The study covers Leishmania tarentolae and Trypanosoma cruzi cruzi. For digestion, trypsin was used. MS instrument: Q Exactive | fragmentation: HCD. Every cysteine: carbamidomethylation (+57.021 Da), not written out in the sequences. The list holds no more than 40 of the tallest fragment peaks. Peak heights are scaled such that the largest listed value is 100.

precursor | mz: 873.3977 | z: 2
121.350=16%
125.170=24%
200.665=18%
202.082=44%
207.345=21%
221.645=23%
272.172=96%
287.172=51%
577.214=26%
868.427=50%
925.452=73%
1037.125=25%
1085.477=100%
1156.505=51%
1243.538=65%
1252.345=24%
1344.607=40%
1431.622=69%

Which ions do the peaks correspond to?
202.082 -> b3; 272.172 -> y2; 868.427 -> y8; 925.452 -> y9; 1085.477 -> y10; 1156.505 -> y11; 1243.538 -> y12; 1344.607 -> y13; 1431.622 -> y14

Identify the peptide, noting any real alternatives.
#1 SGGISTSACGPNANAEPR (99%)